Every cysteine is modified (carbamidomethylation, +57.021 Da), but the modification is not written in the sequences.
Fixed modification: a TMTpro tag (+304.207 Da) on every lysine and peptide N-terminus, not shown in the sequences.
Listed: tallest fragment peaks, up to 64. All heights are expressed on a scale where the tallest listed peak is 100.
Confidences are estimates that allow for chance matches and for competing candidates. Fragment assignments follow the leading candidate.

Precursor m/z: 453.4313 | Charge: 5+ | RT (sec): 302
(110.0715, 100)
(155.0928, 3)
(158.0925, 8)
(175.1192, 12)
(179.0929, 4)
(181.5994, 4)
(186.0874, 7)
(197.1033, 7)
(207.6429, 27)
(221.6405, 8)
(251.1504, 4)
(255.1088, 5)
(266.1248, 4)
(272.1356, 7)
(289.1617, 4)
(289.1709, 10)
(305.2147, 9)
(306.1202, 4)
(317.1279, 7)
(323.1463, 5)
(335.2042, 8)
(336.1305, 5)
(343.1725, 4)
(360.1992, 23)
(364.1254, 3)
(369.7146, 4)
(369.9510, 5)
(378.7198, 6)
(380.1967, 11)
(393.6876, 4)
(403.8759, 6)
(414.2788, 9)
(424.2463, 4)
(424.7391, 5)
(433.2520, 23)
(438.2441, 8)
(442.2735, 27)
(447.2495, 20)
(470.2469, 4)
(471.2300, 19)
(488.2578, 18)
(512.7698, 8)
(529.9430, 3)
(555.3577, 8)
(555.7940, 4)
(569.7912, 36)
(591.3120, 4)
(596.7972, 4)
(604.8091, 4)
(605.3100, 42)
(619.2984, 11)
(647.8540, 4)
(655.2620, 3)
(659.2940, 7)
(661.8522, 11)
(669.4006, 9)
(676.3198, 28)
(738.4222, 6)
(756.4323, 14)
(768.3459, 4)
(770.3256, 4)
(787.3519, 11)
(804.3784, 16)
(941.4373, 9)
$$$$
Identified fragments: H immonium 110.0715, y1-NH3 158.0925, y1 175.1192, int(NA) 186.0874, b1++ 221.6405, int(LH) 251.1504, int(HQ) 266.1248, y2-NH3 272.1356, y2 289.1617, tag ion 305.2147, int(MNA) 317.1279, int(HQG) 323.1463, b3++ 335.2042, y3-NH3 343.1725, y3 360.1992, b4-H2O++ 369.7146, b4++ 378.7198, b7+++ 380.1967, b8+++ 403.8759, a1 414.2788, b5-H2O++ 438.2441, b1 442.2735, b5++ 447.2495, y4-H2O 470.2469, y4 488.2578, b6++ 512.7698, b11+++ 529.9430, b2 555.3577, b7++ 569.7912, b8-NH3++ 596.7972, b8++ 605.3100, y5 619.2984, y6-NH3 659.2940, b9++ 661.8522, b3 669.4006, y6 676.3198, b4-H2O 738.4222, b4 756.4323, y7-NH3 787.3519, y7 804.3784, y8 941.4373
Suggested sequence: HLNSHMNALHQGMQANR, probability 99%
Elemental formula: C87[13C]7H152N32[15N]2O27S2
Calculated mass: 2262.1183 Da
Explained intensity: 77%
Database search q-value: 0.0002
Measured neutral mass: 2262.120 Da

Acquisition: Organism(s): Mus musculus. Conditions of this sample: multiplex: pooled TMTpro-16plex channels of mixed experimental conditions. The proteins underwent trypsin digestion. Setup: Orbitrap Eclipse, HCD.